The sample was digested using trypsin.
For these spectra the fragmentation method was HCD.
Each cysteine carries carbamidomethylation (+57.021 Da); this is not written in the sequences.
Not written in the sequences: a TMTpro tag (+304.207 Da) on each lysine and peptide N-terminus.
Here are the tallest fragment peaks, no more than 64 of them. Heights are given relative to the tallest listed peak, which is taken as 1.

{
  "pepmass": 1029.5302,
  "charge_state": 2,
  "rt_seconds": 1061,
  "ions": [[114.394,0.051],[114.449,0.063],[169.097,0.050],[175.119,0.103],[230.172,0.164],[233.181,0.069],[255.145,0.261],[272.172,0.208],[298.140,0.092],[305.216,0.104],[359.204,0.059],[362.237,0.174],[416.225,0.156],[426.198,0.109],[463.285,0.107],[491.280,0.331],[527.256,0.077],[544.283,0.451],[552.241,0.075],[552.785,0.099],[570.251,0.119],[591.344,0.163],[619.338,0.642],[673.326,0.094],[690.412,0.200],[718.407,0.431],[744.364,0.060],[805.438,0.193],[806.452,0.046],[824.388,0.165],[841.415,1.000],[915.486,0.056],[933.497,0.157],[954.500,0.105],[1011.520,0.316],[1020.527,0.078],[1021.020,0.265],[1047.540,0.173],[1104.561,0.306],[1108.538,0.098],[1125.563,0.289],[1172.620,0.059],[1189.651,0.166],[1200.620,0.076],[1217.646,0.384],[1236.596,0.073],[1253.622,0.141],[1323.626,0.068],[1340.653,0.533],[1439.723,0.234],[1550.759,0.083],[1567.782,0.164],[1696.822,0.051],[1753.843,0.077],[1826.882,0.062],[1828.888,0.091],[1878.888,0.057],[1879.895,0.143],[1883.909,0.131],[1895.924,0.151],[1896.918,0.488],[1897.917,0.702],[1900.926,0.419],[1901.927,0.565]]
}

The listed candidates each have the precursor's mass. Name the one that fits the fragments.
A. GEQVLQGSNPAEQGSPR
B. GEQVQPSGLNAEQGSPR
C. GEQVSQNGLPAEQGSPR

C, sequence GEQVSQNGLPAEQGSPR. The number of matched b and y ions is 18 for A, 16 for B and 25 for C.

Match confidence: 0.99
Annotated peaks:
PA internal	169.097
y1	175.119
y2-17	255.145
y2	272.172
PAE internal	298.140
whole tag	305.216
y3	359.204
b1	362.237
y4	416.225
PAEQ internal	426.198
a2	463.285
b2	491.280
y5-17	527.256
y5	544.283
PAEQGS internal	570.251
a3	591.344
b3	619.338
y6	673.326
a4	690.412
b4	718.407
y7	744.364
b5	805.438
y8-17	824.388
y8	841.415
b6-18	915.486
b6	933.497
y9	954.500
y10	1011.520
precursor-18^2+	1020.527
precursor-17^2+	1021.020
b7	1047.540
b8	1104.561
y11-17	1108.538
y11	1125.563
a9	1189.651
b9-17	1200.620
b9	1217.646
y12-17	1236.596
y12	1253.622
y13-17	1323.626
y13	1340.653
y14	1439.723
y15-17	1550.759
y15	1567.782
y16	1696.822